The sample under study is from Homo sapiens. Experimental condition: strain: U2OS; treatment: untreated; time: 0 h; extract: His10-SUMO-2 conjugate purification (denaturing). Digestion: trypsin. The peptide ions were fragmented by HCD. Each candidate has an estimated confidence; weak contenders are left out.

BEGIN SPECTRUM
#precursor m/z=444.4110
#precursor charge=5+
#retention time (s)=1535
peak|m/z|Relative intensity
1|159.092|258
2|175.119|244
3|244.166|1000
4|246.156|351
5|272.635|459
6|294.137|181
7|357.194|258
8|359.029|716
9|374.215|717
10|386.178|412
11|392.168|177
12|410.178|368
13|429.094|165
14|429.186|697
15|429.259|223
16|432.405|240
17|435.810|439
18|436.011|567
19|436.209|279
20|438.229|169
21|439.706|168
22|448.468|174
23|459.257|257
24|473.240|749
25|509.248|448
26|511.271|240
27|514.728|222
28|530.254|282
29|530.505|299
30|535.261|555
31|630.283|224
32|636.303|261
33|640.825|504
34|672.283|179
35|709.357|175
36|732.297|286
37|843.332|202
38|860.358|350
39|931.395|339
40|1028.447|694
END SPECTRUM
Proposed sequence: [Carbamyl]-GGRDWGEHNQRLEEHQAR, 0.99
Modified residues: carbamylation on the N-terminus | Formula: C90H136N36O31 | Calculated mass: 2217.0172 Da | Mass error: +0.6 ppm | Bond coverage: 9 of 17 | Species: Homo sapiens | Precursor neutral mass: 2217.019 Da | Residues whose order the peaks leave open: G1-D4, N9-E14
Peak annotations: 159.092 [W immonium], 175.119 [y1], 246.156 [y2], 374.215 [y3], 429.186 [b4], 473.240 [y11+++], 511.271 [y4], 535.261 [y13+++], 640.825 [y10++], 672.283 [b6], 709.357 [y11++]